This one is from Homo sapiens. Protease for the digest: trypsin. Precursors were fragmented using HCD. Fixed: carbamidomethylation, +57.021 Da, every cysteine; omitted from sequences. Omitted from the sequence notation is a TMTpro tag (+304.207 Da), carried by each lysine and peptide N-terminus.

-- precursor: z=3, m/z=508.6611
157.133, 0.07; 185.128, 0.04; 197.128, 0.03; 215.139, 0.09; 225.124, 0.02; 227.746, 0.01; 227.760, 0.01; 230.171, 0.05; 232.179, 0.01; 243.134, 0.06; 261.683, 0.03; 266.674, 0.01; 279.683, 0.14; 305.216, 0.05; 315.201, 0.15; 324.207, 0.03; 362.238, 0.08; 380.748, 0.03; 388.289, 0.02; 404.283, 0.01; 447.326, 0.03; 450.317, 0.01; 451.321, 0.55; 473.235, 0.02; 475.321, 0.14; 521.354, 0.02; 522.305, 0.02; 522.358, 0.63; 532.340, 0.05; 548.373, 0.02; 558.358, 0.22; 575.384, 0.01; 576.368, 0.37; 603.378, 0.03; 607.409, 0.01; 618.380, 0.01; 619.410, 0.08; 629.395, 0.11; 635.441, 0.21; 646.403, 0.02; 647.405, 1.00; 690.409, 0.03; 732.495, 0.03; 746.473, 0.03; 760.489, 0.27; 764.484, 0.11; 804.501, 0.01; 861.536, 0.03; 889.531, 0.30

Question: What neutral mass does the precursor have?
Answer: Using (m/z − 1.00728) × 3, the mass is 1522.961 Da.

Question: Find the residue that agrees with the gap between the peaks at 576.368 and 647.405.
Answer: Observed difference: 71.037. Matching residue: alanine (A). Residue mass: 71.037.

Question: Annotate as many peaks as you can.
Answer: 157.133 AI-CO internal, 185.128 AI internal, 197.128 IT-H2O internal, 215.139 IT internal, 225.124 IE-H2O internal, 243.134 IE internal, 261.683 y2 2+, 305.216 cleaved tag, 362.238 b1, 447.326 a2, 451.321 y1, 475.321 b2, 522.358 y2, 548.373 a3, 558.358 b3-H2O, 576.368 b3, 619.410 a4, 629.395 b4-H2O, 635.441 y3, 647.405 b4, 732.495 a5, 746.473 y4-H2O, 760.489 b5, 764.484 y4, 861.536 a6, 889.531 b6

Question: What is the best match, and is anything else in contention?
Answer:
  GITAIELAK [very strong]

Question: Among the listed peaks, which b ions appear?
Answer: b1, b2, b3, b4, b5 and b6.